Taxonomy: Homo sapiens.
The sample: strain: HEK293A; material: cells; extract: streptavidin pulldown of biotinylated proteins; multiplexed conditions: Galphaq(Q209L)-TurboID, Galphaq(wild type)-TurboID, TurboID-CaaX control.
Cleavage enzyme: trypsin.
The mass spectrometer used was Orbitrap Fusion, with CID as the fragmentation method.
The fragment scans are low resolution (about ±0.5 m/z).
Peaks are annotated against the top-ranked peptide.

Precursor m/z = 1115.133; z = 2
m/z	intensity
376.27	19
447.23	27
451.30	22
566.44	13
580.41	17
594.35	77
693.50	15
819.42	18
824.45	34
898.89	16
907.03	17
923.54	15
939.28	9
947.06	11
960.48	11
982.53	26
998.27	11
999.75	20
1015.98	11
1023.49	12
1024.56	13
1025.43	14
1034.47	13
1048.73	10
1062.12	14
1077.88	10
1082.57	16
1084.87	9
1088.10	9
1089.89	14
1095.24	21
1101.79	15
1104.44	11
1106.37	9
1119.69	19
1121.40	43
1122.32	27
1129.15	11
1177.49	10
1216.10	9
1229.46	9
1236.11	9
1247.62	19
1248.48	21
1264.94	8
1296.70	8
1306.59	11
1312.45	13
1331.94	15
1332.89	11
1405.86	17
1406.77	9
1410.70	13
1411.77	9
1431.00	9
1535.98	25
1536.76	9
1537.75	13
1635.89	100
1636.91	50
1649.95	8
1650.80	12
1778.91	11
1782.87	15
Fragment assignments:
y1 +K(+304.21): 451.30
y2 +E: 580.41
y3 +L: 693.50
y4 +M: 824.45
y5 +V: 923.54
y7 +PV: 1119.69
y8 +Q: 1247.62
y9 +Y: 1410.70
y11 +PQ: 1635.89
y12 +F: 1782.87
b1 +(+304.21)-A: 376.27
b2 +A: 447.23
b3 +F: 594.35
b5 +PQ: 819.42
b6 +Y: 982.53
b9 +QPV: 1306.59
b10 +V: 1405.86
b12 +ML: 1649.95
b13 +E: 1778.91
a3: 566.44
a7: 1082.57
precursor-H2O++: 1106.37
b10 iso1: 1406.77
y9 iso1: 1411.77
y11 iso1: 1636.91
Peptide call: (+304.21)-AAFPQYQPVVMLEK(+304.21)
Assignment confidence: 0.99
Modifications: a TMTpro tag on the N-terminus and a TMTpro tag on K14; Elemental formula: C92[13C]14H167N19[15N]4O26S; Calculated mass: 2228.2524 Da; Share of listed intensity explained: 53%; Source protein: Cell surface hyaluronidase CEMIP2 (CEMIP2, Q9UHN6); Location: 1029-1042; Protein's organism: Homo sapiens; Precursor neutral mass: 2228.251 Da; Stretches of unproven order: P4-Q5, P8-V9